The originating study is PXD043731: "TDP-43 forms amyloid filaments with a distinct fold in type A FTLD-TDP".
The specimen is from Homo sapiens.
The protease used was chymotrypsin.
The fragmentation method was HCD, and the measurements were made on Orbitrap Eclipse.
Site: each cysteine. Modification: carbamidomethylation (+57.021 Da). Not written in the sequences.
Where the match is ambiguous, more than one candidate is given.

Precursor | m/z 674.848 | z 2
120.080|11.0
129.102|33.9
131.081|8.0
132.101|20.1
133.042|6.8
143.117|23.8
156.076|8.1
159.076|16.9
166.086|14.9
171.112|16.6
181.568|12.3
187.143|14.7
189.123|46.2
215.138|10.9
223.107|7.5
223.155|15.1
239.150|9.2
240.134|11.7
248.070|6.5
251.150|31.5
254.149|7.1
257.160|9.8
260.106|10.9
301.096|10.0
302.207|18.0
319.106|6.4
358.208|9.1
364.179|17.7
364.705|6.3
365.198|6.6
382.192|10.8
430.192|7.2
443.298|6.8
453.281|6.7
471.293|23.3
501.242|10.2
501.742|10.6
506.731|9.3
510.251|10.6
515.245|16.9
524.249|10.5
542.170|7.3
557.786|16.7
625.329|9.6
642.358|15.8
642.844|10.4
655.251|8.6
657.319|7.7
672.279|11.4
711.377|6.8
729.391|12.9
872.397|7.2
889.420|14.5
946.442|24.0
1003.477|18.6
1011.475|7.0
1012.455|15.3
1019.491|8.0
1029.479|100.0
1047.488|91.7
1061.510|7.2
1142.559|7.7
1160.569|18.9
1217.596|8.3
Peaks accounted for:
mz,ion
132.101,y1
189.123,y2
302.207,y3
257.160,b2
358.208,b3
471.293,b4
642.358,b6
729.391,b7
365.198,b7^2+
889.420,b8
946.442,b9
1047.488,b10
524.249,b10^2+
1160.569,b11
1217.596,b12
171.112,y2-18
239.150,b2-18
240.134,b2-17
453.281,b4-18
625.329,b6-17
711.377,b7-18
872.397,b8-17
1029.479,b10-18
515.245,b10-18^2+
1142.559,b11-18
443.298,a4
1019.491,a10
131.081,internal-GT-28
159.076,internal-GT
187.143,internal-TI-28
215.138,internal-TI
248.070,internal-SC
301.096,internal-CGT-18
319.106,internal-CGT
133.042,immonium C(cam)
Top candidate: KQTIGNSCGTIGL - very high
Modified residues: only the fixed ones
Share of listed intensity explained: 63%
Backbone bonds with an ion: 10 of 12
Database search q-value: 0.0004
From protein: Ubiquitin carboxyl-terminal hydrolase isozyme L1 (UCHL1, P09936)
Position in protein: 83-95
Protein's organism: Homo sapiens
Specificity: one end was not made by the enzyme
Order taken from the database: K1-Q2, G5-N6